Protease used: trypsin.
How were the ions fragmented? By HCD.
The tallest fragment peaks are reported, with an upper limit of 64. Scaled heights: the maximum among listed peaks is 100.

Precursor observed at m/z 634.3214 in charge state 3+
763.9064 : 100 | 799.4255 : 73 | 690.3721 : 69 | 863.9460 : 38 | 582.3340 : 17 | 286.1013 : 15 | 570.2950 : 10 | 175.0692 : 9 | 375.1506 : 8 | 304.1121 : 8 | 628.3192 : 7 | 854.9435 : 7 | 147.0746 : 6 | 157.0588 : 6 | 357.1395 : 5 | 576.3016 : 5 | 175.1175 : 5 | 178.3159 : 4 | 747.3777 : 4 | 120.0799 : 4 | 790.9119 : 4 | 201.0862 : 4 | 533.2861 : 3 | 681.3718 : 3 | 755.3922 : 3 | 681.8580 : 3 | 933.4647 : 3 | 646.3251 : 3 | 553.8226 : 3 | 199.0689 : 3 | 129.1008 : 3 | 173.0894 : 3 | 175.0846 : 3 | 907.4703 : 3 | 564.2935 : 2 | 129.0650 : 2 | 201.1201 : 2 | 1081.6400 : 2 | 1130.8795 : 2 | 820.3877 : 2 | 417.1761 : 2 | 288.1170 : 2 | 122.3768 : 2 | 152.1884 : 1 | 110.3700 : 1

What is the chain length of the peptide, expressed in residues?
17 amino acid residues.

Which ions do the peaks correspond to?
175.1175 [y1], 553.8226 [y9^2+], 582.3340 [y10^2+], 690.3721 [y12^2+], 763.9064 [y13^2+], 799.4255 [y14^2+], 533.2861 [y14^3+], 863.9460 [y15^2+], 576.3016 [y15^3+], 907.4703 [y16^2+], 175.0692 [b2], 304.1121 [b3], 375.1506 [b4], 681.3718 [y12-18^2+], 681.8580 [y12-17^2+], 755.3922 [y13-17^2+], 790.9119 [y14-17^2+], 854.9435 [y15-18^2+], 157.0588 [b2-18], 286.1013 [b3-18], 357.1395 [b4-18], 147.0746 [a2], 628.3192 [prec-18^3+], 201.0862 [int(EA)], 288.1170 [int(SEA)], 120.0799 [immonium F]

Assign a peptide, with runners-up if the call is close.
SSEAFDTGSHVRPLLER (prob. 99%)